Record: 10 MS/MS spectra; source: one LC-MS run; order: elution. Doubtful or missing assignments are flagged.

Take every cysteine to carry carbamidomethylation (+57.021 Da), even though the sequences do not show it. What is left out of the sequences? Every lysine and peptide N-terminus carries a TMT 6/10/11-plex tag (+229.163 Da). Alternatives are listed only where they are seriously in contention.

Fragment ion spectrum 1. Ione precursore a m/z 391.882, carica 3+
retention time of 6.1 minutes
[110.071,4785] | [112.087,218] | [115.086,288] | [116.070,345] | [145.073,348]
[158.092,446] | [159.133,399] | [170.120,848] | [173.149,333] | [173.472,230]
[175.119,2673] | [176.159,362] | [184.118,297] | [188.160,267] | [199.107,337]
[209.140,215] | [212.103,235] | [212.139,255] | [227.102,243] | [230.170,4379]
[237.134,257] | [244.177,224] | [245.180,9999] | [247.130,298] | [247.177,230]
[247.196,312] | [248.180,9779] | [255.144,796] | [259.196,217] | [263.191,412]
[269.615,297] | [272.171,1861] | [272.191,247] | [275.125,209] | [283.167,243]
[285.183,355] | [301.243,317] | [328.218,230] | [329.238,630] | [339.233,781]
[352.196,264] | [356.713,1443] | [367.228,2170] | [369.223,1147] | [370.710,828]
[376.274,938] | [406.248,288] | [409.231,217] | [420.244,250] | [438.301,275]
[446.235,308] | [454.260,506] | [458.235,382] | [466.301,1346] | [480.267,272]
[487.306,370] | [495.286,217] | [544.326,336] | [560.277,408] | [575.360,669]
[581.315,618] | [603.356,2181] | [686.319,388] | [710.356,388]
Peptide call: HPETAHPR
ID confidence: probable, 95%
Monoisotopic mass: 1172.6253 Da; Protein's organism: Chaetomium thermophilum; Order not fixed by the main ion series: none
Explained peaks:
immonium H	110.071
intact tag	230.170
y1	175.119
b1	367.228
y2	272.171
y2-NH3	255.144
a1	339.233
y5	581.315
y1-NH3	158.092
y6	710.356
b1++	184.118
y4	480.267
immonium R-NH3	112.087
y3	409.231

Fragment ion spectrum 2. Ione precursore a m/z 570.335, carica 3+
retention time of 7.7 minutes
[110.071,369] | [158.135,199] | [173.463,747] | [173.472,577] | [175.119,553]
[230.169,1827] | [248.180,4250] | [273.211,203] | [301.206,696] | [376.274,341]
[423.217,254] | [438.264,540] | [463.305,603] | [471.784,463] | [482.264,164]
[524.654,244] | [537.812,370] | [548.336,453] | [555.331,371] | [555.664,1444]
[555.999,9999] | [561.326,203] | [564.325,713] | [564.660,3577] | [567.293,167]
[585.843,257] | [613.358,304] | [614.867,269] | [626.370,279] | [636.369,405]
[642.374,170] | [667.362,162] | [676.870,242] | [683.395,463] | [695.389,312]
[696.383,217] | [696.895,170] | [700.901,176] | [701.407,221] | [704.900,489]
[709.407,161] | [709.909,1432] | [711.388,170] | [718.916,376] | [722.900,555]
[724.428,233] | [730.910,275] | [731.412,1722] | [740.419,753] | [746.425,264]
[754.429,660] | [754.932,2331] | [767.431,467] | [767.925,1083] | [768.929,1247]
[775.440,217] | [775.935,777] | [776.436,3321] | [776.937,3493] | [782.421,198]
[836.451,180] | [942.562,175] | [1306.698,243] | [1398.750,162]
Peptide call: none found

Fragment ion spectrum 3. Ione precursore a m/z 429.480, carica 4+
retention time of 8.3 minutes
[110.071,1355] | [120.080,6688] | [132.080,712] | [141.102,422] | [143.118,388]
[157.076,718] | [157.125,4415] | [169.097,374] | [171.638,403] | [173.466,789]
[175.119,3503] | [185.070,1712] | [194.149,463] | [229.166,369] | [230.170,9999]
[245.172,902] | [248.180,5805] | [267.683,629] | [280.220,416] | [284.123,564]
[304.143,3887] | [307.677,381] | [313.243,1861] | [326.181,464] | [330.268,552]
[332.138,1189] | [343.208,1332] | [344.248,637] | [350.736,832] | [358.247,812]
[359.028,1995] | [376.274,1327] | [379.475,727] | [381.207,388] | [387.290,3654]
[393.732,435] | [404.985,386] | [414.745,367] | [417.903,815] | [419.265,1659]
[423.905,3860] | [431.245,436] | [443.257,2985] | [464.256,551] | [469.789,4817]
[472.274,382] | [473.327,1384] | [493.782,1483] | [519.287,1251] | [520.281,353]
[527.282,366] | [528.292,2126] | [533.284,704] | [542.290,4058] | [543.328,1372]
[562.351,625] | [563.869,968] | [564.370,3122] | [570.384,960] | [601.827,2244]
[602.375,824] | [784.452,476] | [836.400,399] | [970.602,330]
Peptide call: unknown

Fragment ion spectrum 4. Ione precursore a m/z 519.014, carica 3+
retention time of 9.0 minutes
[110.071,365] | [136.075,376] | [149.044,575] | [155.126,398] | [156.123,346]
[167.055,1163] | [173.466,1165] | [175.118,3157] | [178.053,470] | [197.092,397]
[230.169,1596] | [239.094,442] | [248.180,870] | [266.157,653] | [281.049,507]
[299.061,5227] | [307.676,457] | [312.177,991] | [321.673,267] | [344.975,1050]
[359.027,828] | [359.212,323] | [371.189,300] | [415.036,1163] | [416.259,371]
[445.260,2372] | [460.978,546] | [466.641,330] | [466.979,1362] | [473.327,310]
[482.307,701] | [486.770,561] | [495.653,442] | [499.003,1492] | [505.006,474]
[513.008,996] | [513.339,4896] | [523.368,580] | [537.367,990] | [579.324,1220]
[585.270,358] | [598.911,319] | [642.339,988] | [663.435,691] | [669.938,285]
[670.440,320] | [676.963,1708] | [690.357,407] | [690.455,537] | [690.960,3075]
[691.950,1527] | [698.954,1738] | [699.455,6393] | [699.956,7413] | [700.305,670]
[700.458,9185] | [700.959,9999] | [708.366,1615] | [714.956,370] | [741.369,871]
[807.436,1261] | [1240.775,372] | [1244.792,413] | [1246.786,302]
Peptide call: unassigned

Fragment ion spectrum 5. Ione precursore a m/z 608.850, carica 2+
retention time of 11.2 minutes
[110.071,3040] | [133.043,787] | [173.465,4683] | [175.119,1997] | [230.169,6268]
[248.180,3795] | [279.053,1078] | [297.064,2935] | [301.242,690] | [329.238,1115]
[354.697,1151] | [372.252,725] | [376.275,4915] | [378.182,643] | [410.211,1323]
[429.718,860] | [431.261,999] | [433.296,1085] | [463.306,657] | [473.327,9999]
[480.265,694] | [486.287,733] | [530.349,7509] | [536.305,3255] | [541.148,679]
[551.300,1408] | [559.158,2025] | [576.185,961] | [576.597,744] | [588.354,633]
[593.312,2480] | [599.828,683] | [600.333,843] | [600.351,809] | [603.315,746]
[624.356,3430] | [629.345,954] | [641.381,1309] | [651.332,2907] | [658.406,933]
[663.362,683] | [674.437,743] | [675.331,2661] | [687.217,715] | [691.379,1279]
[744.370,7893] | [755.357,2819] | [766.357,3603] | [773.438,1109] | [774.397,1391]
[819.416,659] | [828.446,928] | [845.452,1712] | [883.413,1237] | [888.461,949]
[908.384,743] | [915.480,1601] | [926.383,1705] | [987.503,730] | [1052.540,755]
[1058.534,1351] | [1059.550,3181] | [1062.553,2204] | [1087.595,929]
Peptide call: VNADDPK
ID confidence: outside chance, 30%
Explained peaks:
y2	473.327
b5	744.370
intact tag	230.169
y1	376.275
b1	329.238
b4	629.345
y6	888.461
precursor-NH3++	600.333
a1	301.242
y3	588.354

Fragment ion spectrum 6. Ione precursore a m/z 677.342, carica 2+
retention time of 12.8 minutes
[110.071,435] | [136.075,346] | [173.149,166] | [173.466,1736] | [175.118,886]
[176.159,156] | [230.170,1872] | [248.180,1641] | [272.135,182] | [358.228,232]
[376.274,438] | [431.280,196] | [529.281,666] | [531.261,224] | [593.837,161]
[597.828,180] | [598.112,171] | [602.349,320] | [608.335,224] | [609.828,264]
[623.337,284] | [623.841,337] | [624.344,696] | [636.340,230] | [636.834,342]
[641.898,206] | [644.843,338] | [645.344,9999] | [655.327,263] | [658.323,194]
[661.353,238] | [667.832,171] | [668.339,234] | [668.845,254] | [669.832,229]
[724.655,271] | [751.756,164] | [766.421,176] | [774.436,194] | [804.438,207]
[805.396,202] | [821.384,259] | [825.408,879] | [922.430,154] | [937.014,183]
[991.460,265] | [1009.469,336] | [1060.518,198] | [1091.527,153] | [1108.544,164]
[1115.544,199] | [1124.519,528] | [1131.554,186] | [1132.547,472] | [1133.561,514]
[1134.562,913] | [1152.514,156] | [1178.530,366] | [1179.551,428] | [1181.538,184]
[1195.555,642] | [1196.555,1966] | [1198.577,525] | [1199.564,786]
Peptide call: PSDEYTSVAR
ID confidence: probable, 90%
Monoisotopic mass: 1352.6775 Da; Protein's organism: Chaetomium thermophilum; Order not fixed by the main ion series: P1-D3, V8-A9
Explained peaks:
intact tag	230.170
y1	175.118
y7	825.408
b3	529.281
immonium Y	136.075
b7	1009.469
b7-H2O	991.460
b5	821.384
precursor-H2O++ 13C	668.845
precursor-H2O++	668.339
b4	658.323
b6	922.430

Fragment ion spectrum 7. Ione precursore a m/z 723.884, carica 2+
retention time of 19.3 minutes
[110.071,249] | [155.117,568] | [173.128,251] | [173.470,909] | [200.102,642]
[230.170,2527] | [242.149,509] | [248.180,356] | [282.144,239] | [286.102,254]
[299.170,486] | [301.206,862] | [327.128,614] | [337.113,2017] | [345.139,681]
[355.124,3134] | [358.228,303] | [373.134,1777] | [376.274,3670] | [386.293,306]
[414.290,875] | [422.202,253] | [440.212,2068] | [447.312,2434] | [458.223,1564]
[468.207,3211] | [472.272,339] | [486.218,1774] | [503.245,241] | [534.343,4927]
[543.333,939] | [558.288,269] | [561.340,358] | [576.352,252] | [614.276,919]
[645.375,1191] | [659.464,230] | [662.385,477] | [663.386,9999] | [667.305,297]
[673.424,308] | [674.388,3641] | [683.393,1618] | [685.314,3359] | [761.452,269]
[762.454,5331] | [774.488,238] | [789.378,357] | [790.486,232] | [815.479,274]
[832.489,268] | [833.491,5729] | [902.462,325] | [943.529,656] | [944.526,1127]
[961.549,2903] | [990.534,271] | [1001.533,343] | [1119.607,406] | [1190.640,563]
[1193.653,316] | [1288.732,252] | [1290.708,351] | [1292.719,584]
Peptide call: unassigned
A peptide near this m/z would explain some peaks: VTEDDLVAK/2 at m/z 724.42, with y1 376.274, y2 447.312, y4 659.464, y5 774.488, b5 789.378, b6 902.462, b7 1001.533, y8 1119.607

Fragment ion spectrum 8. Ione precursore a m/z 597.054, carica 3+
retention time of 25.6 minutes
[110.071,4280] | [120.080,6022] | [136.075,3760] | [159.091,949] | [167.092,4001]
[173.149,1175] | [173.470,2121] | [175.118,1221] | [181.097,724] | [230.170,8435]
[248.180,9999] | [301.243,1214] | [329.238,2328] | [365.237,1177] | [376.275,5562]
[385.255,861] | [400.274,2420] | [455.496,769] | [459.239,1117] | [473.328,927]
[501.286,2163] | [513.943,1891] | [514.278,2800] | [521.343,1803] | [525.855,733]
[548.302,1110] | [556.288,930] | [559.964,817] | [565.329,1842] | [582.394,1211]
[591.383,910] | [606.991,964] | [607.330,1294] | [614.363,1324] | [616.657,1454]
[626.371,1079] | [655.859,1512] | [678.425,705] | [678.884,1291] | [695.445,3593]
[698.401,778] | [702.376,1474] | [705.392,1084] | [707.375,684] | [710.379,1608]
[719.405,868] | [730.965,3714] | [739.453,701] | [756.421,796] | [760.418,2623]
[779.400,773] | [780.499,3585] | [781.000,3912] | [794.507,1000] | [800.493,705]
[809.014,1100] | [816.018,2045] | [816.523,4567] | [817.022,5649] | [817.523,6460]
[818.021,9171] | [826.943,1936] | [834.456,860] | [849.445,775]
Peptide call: no reliable match

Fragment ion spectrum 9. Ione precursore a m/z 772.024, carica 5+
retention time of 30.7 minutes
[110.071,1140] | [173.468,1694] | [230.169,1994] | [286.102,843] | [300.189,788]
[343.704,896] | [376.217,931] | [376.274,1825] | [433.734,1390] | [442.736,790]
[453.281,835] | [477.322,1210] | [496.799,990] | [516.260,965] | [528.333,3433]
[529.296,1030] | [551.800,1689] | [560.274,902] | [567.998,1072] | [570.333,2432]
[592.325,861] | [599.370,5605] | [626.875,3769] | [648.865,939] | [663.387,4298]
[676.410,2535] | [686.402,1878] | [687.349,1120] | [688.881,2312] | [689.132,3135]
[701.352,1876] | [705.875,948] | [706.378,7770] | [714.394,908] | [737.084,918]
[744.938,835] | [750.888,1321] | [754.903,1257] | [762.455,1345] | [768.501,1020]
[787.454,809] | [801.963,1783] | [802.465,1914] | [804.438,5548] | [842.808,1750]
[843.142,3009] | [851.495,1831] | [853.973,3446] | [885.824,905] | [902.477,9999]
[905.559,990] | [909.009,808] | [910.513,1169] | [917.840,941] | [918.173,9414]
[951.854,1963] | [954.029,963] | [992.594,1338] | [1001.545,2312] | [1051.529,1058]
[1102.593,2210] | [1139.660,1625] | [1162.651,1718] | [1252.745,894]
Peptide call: no reliable match

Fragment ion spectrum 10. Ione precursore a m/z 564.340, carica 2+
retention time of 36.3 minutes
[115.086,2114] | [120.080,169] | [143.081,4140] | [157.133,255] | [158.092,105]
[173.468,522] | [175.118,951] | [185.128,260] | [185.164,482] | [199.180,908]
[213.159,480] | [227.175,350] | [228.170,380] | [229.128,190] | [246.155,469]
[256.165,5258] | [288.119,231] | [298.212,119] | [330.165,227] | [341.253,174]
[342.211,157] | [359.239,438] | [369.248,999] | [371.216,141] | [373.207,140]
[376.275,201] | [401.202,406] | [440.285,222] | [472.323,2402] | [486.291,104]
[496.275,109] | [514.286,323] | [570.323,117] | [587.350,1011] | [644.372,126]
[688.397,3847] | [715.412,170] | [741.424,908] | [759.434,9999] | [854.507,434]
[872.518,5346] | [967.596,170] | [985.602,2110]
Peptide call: unidentified

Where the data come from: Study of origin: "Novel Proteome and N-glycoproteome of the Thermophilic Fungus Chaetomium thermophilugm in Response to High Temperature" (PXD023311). Material from Thermochaetoides thermophila was analysed. Experimental condition: strain: CGMCC 3.17990; material: mycelium; medium: CCM medium; time: 3 days growth; temperature: 30, 50 and 55 °C mixed in one TMT set; fraction: 6. Proteolysis was carried out with trypsin. Which instrument and fragmentation? Q Exactive Plus and HCD.